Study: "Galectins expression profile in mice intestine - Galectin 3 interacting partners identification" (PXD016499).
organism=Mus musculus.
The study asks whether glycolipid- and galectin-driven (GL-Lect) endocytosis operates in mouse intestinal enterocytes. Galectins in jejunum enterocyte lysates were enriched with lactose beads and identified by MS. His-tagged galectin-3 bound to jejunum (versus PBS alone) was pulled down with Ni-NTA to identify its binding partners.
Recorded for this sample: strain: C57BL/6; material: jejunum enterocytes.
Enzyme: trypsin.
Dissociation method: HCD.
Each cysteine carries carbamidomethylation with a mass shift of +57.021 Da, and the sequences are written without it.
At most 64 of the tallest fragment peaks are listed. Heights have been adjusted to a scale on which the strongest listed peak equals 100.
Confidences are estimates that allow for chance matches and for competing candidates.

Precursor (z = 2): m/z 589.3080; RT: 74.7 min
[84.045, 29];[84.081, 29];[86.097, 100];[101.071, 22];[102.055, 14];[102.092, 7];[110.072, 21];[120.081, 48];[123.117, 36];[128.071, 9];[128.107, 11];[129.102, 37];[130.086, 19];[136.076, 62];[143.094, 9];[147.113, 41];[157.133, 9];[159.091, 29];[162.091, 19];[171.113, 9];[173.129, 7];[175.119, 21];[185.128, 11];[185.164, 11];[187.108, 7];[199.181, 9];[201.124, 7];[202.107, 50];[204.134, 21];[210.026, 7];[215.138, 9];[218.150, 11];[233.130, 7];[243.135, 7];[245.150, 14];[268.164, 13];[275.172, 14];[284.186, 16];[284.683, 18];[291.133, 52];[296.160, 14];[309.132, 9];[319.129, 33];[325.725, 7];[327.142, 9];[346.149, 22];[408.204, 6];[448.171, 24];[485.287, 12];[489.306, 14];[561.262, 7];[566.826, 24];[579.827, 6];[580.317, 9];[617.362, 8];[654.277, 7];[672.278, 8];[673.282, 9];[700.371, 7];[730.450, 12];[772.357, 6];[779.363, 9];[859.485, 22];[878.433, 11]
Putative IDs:
1. (+26)-YEELQTLAGK (confidence 0.85)
PTMs: an acetaldehyde adduct on the N-terminus
Mass error: -1.0 ppm
Taxon: Mus musculus
Precursor neutral mass: 1176.601 Da
Order not fixed by the main ion series: Y1-E2, T6-L7
Peak labels:
[84.045, 29] <imm(E-H2O)>;[84.081, 29] <imm(K-NH3)>;[86.097, 100] <imm(L/I)>;[101.071, 22] <imm(Q)>;[102.055, 14] <imm(E)>;[102.092, 7] <?>;[110.072, 21] <?>;[120.081, 48] <?>;[123.117, 36] <?>;[128.071, 9] <?>;[128.107, 11] <?>;[129.102, 37] <y1-H2O>;[130.086, 19] <y1-NH3>;[136.076, 62] <imm(Y)>;[143.094, 9] <?>;[147.113, 41] <y1>;[157.133, 9] <internal LA-CO>;[159.091, 29] <?>;[162.091, 19] <a1>;[171.113, 9] <?>;[173.129, 7] <?>;[175.119, 21] <?>;[185.128, 11] <internal LA>;[185.164, 11] <?>;[187.108, 7] <y2-NH3>;[199.181, 9] <?>;[201.124, 7] <?>;[202.107, 50] <?>;[204.134, 21] <y2>;[210.026, 7] <?>;[215.138, 9] <internal TL>;[218.150, 11] <?>;[233.130, 7] <?>;[243.135, 7] <internal EL>;[245.150, 14] <?>;[268.164, 13] <?>;[275.172, 14] <y3>;[284.186, 16] <?>;[284.683, 18] <?>;[291.133, 52] <a2>;[296.160, 14] <?>;[309.132, 9] <?>;[319.129, 33] <b2>;[325.725, 7] <?>;[327.142, 9] <?>;[346.149, 22] <?>;[408.204, 6] <?>;[448.171, 24] <b3>;[485.287, 12] <?>;[489.306, 14] <y5>;[561.262, 7] <b4>;[566.826, 24] <?>;[579.827, 6] <?>;[580.317, 9] <?>;[617.362, 8] <y6>;[654.277, 7] <?>;[672.278, 8] <b5-NH3>;[673.282, 9] <?>;[700.371, 7] <?>;[730.450, 12] <y7>;[772.357, 6] <b6-H2O>;[779.363, 9] <?>;[859.485, 22] <y8>;[878.433, 11] <?>